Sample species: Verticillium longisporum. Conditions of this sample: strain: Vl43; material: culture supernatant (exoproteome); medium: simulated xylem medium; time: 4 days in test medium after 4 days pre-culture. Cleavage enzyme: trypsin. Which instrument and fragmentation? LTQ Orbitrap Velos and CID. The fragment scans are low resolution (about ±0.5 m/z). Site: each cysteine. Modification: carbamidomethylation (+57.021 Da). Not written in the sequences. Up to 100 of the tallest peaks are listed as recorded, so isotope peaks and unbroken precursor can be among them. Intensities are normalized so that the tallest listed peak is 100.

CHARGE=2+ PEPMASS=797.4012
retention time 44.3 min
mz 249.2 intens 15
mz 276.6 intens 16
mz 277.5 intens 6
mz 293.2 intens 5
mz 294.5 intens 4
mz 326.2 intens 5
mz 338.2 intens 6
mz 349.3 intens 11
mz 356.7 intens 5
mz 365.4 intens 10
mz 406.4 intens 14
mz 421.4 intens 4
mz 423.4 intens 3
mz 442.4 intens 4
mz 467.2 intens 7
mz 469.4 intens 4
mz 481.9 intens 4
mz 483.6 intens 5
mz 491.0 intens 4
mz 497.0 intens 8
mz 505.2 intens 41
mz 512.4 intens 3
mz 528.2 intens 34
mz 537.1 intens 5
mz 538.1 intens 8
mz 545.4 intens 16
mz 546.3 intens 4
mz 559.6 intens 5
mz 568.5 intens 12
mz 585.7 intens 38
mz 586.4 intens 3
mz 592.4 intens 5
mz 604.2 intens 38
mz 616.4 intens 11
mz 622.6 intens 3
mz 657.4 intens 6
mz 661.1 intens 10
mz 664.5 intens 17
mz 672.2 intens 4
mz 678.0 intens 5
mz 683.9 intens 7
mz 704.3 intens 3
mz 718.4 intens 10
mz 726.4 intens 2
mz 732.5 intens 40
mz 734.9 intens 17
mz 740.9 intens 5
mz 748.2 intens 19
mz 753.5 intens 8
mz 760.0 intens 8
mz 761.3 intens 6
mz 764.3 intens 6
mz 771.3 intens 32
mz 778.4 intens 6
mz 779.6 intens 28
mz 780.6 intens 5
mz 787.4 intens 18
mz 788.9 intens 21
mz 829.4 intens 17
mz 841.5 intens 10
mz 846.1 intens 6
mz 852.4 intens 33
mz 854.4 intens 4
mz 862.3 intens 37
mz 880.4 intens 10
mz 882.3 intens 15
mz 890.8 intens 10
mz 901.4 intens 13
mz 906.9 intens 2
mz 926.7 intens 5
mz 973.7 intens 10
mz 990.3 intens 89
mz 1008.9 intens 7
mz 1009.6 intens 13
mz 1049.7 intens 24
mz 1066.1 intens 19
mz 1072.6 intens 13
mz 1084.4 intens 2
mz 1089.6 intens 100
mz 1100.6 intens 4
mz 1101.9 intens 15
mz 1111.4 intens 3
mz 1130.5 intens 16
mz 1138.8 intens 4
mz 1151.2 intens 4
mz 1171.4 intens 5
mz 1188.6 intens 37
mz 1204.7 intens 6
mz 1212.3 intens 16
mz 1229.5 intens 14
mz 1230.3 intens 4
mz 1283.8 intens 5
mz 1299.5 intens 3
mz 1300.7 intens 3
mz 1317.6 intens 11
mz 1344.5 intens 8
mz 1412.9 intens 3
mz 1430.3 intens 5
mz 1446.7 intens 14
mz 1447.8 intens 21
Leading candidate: LYEVVQNYGYAFK (high, 99%)
Mods: none | Chemical formula: C77H108N16O21 | Matched intensity: 44% | Bonds covered: 11 of 12 | Protein's organism: Verticillium longisporum | Observed mass: 1592.788 Da | Residues the ladder does not order: A11-F12
Fragment assignments:
| m/z | ion |
|---|---|
| 1089.6 | y9 |
| 990.3 | y8 |
| 505.2 | b4 |
| 732.5 | b6 |
| 604.2 | b5 |
| 1188.6 | y10 |
| 862.3 | y7 |
| 528.2 | y4 |
| 1447.8 | b12 |
| 748.2 | y6 |
| 829.4 | b7-NH3 |
| 545.4 | y9++ |
| 249.2 | a2 |
| 1229.5 | b10 |
| 406.4 | b3 |
| 1009.6 | b8 |
| 1317.6 | y11 |
| 740.9 | y12++ |
| 1230.3 | b10 isotope |
| 1299.5 | y11-H2O |
| 586.4 | b5-H2O |